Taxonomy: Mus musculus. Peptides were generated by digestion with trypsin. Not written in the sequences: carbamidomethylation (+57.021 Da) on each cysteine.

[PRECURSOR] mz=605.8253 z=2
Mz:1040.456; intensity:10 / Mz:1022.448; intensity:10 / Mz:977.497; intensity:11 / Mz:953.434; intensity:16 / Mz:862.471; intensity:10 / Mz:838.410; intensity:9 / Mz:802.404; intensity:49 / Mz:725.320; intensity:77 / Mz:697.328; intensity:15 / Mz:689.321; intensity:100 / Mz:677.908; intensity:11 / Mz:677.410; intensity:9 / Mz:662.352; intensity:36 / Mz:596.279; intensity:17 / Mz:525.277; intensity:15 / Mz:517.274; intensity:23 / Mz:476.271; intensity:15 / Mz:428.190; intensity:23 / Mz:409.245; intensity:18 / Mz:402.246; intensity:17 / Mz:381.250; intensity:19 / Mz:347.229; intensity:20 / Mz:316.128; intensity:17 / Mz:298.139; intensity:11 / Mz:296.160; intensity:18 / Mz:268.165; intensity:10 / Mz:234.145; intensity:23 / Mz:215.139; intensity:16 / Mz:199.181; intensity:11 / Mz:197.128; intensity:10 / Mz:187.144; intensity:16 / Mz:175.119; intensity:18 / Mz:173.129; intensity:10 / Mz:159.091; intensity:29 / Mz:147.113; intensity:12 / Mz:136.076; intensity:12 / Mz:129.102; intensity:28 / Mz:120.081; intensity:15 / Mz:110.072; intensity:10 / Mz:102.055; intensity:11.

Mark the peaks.
y1 175.12, a2 197.13, a3 268.17, b3 296.16, a4 381.25, y3 402.25, b4 409.25, y4 517.27, y6 689.32, y7 802.40

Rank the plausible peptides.
1) [-17.0265]-QLALIGDDINR (prob. 0.99)

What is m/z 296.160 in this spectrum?
m/z 296.160 is b3: the first 3 residues (QLA), charge 1+.

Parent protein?
Bcl-2 homologous antagonist/killer (Bak1, O08734), residues 75 to 85.